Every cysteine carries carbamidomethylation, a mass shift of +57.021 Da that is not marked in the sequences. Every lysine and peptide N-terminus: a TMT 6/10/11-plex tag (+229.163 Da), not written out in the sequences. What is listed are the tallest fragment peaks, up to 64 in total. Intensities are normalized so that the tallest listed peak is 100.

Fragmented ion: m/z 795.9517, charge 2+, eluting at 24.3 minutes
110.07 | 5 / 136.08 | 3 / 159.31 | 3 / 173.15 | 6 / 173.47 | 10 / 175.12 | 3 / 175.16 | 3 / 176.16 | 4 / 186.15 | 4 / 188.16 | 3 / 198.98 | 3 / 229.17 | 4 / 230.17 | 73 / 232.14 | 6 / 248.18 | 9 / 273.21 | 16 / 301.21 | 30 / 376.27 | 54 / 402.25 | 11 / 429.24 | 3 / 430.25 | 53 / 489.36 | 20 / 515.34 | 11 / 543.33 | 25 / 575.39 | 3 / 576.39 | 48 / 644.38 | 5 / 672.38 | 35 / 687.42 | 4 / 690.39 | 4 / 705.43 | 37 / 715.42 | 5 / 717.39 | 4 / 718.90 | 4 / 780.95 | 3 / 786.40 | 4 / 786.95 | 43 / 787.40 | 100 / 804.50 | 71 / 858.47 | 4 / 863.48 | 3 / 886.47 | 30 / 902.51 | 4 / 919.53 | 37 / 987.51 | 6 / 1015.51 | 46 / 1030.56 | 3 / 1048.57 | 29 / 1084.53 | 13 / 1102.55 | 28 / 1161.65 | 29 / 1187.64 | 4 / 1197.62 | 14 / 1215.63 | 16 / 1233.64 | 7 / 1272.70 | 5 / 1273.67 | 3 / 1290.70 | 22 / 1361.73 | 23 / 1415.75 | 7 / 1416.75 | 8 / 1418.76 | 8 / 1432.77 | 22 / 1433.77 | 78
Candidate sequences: {"AELEDVESLK": "firm"}
Mods: only the fixed ones
Formula: C64[13C]8H121N13[15N]2O24
Matched intensity: 78%
Bonds covered: 9 of 9
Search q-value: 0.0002
Neutral mass: 1589.889 Da
Stretches of unproven order: none
What each peak is:
y1: 376.27
y2: 489.36
y3: 576.39
y4: 705.43
y5: 804.50
y6: 919.53
y7: 1048.57
y8: 1161.65
y9: 1290.70
b1: 301.21
b2: 430.25
b3: 543.33
b4: 672.38
b5: 787.40
b6: 886.47
b7: 1015.51
b8: 1102.55
b9: 1215.63
y4-H2O: 687.42
y7-H2O: 1030.56
y9-H2O: 1272.70
y9-NH3: 1273.67
b8-H2O: 1084.53
b9-H2O: 1197.62
a1: 273.21
a2: 402.25
a3: 515.34
a4: 644.38
a6: 858.47
a7: 987.51
a9: 1187.64
precursor-H2O++: 786.95
intact tag: 230.17

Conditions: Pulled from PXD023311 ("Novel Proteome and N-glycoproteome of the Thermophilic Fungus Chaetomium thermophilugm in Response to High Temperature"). Species of origin: Thermochaetoides thermophila. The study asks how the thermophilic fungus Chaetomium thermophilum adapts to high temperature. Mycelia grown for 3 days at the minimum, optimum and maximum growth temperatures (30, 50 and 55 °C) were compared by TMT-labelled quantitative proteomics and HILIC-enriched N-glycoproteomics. Proteolysis: trypsin. The instrument was Q Exactive Plus, and the fragmentation method was HCD.